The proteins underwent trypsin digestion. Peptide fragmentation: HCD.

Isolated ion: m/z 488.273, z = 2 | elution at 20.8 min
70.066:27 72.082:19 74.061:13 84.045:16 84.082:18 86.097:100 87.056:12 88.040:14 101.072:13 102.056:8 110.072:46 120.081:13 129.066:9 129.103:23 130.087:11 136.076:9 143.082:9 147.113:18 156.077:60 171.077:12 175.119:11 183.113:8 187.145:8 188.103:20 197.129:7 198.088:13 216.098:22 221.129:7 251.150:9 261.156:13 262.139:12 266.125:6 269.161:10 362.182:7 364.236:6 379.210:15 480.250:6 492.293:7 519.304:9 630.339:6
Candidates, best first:
  NTIQHLIH (prob. 0.95)
Modifications: none | Molecular formula: C43H70N14O12 | Calculated mass: 974.5298 Da | Matched intensity: 59% | Backbone bonds with an ion: 4 of 7 | Precursor neutral mass: 974.531 Da | Cleavage: one end was not made by the enzyme | Order taken from the database: N1-T2, I3-Q4, H5-L6
Ion assignments:
156.077: y(1)
269.161: y(2)
519.304: y(4)
216.098: b(2)
251.150: y(2)-H2O
364.236: y(3)-H2O
630.339: y(5)-NH3
198.088: b(2)-H2O
87.056: a(1)
188.103: a(2)
266.125: internal QH
379.210: internal IQH
492.293: internal IQHL
74.061: Imm-T
84.045: Imm-Q-NH3
86.097: Imm-L/I
101.072: Imm-Q
110.072: Imm-H